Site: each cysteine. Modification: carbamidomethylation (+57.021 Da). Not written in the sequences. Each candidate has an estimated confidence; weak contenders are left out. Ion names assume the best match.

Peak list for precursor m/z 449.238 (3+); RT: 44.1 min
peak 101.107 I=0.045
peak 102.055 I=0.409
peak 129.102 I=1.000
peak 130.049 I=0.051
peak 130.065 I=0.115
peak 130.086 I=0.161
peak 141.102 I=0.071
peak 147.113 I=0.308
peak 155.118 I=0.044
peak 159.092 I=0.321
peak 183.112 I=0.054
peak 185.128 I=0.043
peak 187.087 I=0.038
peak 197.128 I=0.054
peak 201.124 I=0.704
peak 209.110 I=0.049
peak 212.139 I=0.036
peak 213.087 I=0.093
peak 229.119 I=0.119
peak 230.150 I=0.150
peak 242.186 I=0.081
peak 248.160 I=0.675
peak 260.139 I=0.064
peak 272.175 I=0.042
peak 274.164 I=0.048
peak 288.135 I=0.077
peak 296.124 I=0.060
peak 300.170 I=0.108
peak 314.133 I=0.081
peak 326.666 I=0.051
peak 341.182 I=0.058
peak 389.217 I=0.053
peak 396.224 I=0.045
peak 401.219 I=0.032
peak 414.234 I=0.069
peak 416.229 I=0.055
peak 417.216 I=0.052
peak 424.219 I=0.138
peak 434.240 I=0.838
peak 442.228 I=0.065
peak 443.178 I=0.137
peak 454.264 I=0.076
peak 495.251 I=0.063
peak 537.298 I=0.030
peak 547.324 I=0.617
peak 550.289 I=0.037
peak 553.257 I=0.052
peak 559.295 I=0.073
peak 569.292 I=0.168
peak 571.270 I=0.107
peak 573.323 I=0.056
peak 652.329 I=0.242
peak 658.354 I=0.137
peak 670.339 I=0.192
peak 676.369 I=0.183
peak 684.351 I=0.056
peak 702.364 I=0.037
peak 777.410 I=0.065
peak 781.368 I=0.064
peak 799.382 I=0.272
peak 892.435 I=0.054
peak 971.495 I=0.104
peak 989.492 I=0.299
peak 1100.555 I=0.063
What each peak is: y(1) = 147.113; y(2) = 248.160; y(3) = 434.240; y(4) = 547.324; y(4)²⁺ = 274.164; y(5) = 676.369; y(6) = 777.410; y(7) = 892.435; y(8) = 989.492; y(8)²⁺ = 495.251; y(9)²⁺ = 559.295; b(2) = 229.119; b(4) = 454.264; b(5) = 569.292; b(6) = 670.339; b(7) = 799.382; y(1)-H2O = 129.102; y(1)-NH3 = 130.086; y(2)-H2O = 230.150; y(3)-H2O = 416.229; y(3)-NH3 = 417.216; y(3)-NH3²⁺ = 209.110; y(5)-H2O = 658.354; y(9)-NH3 = 1100.555; y(9)-H2O²⁺ = 550.289; b(6)-H2O = 652.329; b(6)-H2O²⁺ = 326.666; b(7)-H2O = 781.368; a(2) = 201.124; int(PD) = 213.087; int(LK) = 242.186; int(WT-CO) = 260.139; int(IW-CO) = 272.175; int(WT) = 288.135; int(PDT-H2O) = 296.124; int(IW) = 300.170; int(PDT) = 314.133; int(KPD) = 341.182; int(IWT) = 401.219; int(KPDT) = 442.228; int(PDTE) = 443.178; Imm-K = 101.107; Imm-E = 102.055; Imm-W = 159.092
Assignment: N[Deamidated]LKPDTEIWTK, 0.98
Monoisotopic mass: 1344.6925 Da | Residues whose order the peaks leave open: N1-L2

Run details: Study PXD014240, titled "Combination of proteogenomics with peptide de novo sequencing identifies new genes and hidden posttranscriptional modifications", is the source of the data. The sample comes from Sordaria macrospora. The proteins were cleaved with trypsin.